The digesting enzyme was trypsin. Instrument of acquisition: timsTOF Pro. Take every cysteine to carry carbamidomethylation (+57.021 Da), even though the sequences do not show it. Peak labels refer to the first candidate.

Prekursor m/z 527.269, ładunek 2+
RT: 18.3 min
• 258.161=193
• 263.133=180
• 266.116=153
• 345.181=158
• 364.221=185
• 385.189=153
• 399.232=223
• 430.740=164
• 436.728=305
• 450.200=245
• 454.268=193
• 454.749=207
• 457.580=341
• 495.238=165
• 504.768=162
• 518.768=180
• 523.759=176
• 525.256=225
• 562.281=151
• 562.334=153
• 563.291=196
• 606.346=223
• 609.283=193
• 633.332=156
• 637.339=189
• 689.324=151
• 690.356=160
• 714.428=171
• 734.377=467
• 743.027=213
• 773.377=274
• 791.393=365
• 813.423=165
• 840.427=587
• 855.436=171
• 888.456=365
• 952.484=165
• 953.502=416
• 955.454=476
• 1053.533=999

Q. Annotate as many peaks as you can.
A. 263.133: y(2) +PF, 562.281: y(5) +LEG, 855.436: y(8) +GVH, 952.484: y(9) +P, 734.377: b(7), 791.393: b(8) +G, 888.456: b(9) +P, 773.377: b(8)-H2O, 518.768: parent-NH3^2, 1053.533: parent

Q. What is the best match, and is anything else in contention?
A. TPGVHLEGPF (confidence 99%)

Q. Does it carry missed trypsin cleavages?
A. It has none.

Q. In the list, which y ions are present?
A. y2, y5, y8 and y9.

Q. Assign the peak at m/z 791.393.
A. Ion b(8) is the peak at m/z 791.393: the first 8 residues (TPGVHLEG), charge 1+.

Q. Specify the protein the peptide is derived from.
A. N-acetylglucosamine-6-phosphate deacetylase (Amuc_0948, B2UQP5), residues 124 to 133.